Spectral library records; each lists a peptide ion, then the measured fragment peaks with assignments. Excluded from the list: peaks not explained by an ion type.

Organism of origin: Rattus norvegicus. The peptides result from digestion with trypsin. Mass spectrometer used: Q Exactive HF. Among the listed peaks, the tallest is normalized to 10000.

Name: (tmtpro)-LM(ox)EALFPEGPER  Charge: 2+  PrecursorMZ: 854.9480
-----
x=120.081 y=1017 = Imm-F
x=175.119 y=2478 = y1
x=305.214 y=2104 = intact tag
x=390.304 y=2421 = a1
x=418.298 y=3466 = b1
x=441.209 y=1221 = y4-17
x=458.236 y=6888 = y4
x=630.378 y=1056 = b3-64
x=667.305 y=1739 = y6-17
x=684.331 y=3006 = y6
x=694.376 y=715 = b3
x=701.416 y=1522 = b4-64
x=765.413 y=1260 = b4
x=814.374 y=689 = y7-17
x=814.500 y=2890 = b5-64
x=831.399 y=1839 = y7
x=878.497 y=1872 = b5
x=944.482 y=1338 = y8
x=961.568 y=2667 = b6-64
x=1015.521 y=3444 = y9
x=1025.567 y=1554 = b6
x=1126.551 y=594 = y10-18
x=1144.563 y=1775 = y10
x=1187.663 y=1033 = b8-64
x=1227.601 y=4637 = y11-64
x=1291.599 y=748 = y11
x=1708.888 y=10000 = precursor
-----
Match confidence: very high

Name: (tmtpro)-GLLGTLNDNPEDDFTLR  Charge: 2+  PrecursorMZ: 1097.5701
-----
x=175.119 y=2180 = y1
x=271.176 y=365 = y2-17
x=288.203 y=384 = y2
x=305.214 y=676 = intact tag
x=362.236 y=2188 = b1
x=389.251 y=401 = y3
x=447.325 y=1342 = a2
x=457.156 y=559 = internal PEDD
x=475.320 y=3706 = b2
x=536.319 y=6508 = y4
x=560.409 y=679 = a3
x=588.404 y=3400 = b3
x=634.319 y=335 = y5-17
x=645.429 y=1298 = b4
x=651.346 y=7055 = y5
x=718.479 y=492 = a5
x=728.463 y=402 = b5-18
x=746.473 y=2015 = b5
x=766.373 y=1753 = y6
x=841.546 y=443 = b6-18
x=859.557 y=1241 = b6
x=973.600 y=965 = b7
x=992.468 y=3590 = y8
x=1088.630 y=2791 = b8
x=1089.482 y=1557 = y9-17
x=1106.511 y=10000 = y9
x=1174.675 y=337 = a9
x=1185.640 y=357 = b9-17
x=1202.668 y=2615 = b9
x=1221.539 y=1131 = y10
x=1318.555 y=463 = y11-17
x=1335.582 y=1813 = y11
x=1448.665 y=1403 = y12
x=1543.792 y=784 = b12
x=1549.713 y=943 = y13
x=1606.735 y=3763 = y14
x=1658.819 y=662 = b13
x=1719.820 y=1820 = y15
x=1832.901 y=580 = y16
x=1889.924 y=502 = b15-17
-----
Match confidence: very high

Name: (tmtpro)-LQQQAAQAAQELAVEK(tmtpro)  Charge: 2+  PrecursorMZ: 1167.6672
-----
x=305.214 y=2921 = intact tag
x=390.303 y=2045 = a1
x=418.298 y=6269 = b1
x=451.320 y=7825 = y1
x=546.357 y=5363 = b2
x=562.351 y=923 = y2-18
x=580.362 y=8738 = y2
x=646.421 y=1082 = a3
x=674.415 y=5149 = b3
x=679.431 y=7096 = y3
x=750.468 y=7527 = y4
x=774.478 y=1499 = a4
x=802.474 y=8629 = b4
x=845.515 y=1129 = a5
x=863.551 y=4637 = y5
x=873.510 y=10000 = b5
x=916.553 y=696 = a6
x=944.548 y=8180 = b6
x=974.584 y=634 = y6-18
x=992.594 y=3646 = y6
x=1044.613 y=1342 = a7
x=1072.607 y=9463 = b7
x=1103.627 y=1070 = y7-17
x=1120.653 y=3720 = y7
x=1126.618 y=633 = b8-17
x=1143.644 y=9449 = b8
x=1191.690 y=5268 = y8
x=1197.657 y=643 = b9-17
x=1214.681 y=6102 = b9
x=1262.727 y=5163 = y9
x=1342.740 y=2989 = b10
x=1373.760 y=1100 = y10-17
x=1390.786 y=3008 = y10
x=1443.796 y=786 = a11
x=1454.757 y=648 = b11-17
x=1461.823 y=3474 = y11
x=1471.782 y=5888 = b11
x=1532.860 y=2710 = y12
x=1567.842 y=684 = b12-17
x=1584.866 y=3437 = b12
x=1638.876 y=590 = b13-17
x=1655.902 y=3185 = b13
x=1660.920 y=1164 = y13
x=1754.970 y=1878 = b14
x=1788.979 y=805 = y14
x=1884.014 y=1223 = b15
-----
Match confidence: very high